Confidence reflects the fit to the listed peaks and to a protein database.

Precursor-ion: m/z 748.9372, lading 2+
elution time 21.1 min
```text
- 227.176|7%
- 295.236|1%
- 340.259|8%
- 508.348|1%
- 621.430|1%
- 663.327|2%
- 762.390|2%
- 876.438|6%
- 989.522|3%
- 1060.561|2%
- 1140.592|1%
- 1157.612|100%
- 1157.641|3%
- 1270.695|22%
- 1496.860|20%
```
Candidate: LLIPAINVNDSVTK (confidence 99%)
Mods: none | Monoisotopic mass: 1495.8610 Da | Precursor error: -0.8 ppm | Matched intensity: 98% | Bonds covered: 7 of 13 | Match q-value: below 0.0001 | Observed mass: 1495.860 Da | Residues whose order the peaks leave open: N9-K14
Labelled peaks: 227.176 is b2, 340.259 is b3, 508.348 is b5, 621.430 is b6, 663.327 is y6, 762.390 is y7, 876.438 is y8, 989.522 is y9, 1060.561 is y10, 1140.592 is y11-17, 1157.612 is y11, 1270.695 is y12, 1496.860 is p

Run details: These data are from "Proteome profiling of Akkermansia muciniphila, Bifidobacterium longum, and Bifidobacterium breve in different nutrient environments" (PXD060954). Biological source: Akkermansia muciniphila ATCC BAA-835. Sample details: strain: ATCC BAA-835; treatment: monoculture; medium: BHI base medium; material: cell pellet; time: 24 h. Enzyme used for proteolysis: trypsin. Spectra from timsTOF Pro.